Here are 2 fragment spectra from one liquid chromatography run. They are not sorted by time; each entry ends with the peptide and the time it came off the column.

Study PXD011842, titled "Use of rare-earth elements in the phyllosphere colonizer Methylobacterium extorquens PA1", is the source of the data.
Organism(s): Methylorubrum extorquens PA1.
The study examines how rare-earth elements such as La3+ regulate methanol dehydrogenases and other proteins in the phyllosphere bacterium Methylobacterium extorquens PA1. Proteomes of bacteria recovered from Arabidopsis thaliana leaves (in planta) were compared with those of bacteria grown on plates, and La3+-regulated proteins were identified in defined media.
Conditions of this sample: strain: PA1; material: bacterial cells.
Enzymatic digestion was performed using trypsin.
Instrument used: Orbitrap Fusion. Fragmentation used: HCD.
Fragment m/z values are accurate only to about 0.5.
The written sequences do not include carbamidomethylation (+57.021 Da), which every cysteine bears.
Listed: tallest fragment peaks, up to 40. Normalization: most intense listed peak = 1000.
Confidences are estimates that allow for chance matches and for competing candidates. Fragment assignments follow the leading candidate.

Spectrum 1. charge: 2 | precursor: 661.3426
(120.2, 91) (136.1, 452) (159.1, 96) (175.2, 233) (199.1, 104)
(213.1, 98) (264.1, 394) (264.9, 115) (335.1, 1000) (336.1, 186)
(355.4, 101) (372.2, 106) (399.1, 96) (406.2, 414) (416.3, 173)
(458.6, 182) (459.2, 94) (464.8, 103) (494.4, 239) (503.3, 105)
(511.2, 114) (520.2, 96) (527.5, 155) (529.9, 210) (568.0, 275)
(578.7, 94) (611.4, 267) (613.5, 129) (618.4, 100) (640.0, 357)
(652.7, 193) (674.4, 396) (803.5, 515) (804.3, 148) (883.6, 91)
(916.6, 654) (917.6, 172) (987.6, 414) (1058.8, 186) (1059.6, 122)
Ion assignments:
y1 175.2
y3 416.3
y5 674.4
y6 803.5
y7 916.6
y8 987.6
y8^2 494.4
y9^2 529.9
y10^2 611.4
b2 264.1
b3 335.1
b4 406.2
imm(Y) 136.1
y6 isotope 804.3
y7 isotope 917.6
Leading candidate: [Carbamyl]-GYAALEEELKR (prob. 90%)
Eluted at 66.0 min

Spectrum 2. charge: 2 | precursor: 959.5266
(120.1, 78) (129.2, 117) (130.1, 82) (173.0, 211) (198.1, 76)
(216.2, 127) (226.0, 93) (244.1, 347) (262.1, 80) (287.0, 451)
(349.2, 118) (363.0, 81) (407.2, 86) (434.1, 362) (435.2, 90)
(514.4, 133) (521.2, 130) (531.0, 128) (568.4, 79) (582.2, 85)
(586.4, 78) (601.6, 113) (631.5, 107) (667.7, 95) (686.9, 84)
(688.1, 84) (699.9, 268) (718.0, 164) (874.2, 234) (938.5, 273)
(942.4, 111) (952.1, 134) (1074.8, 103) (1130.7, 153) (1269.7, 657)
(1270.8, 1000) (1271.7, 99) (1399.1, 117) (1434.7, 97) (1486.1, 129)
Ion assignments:
y2 244.1
y6 586.4
y13 1269.7
y14^2 699.9
b1 173.0
b2 287.0
b3 434.1
b4 521.2
b11^2 631.5
y2-H2O 226.0
y6-H2O 568.4
imm(F) 120.1
b3 isotope 435.2
Leading candidate: [Carbamyl]-ENFSKPVIGFVAGLTAPK (prob. 90%)
Eluted at 93.3 min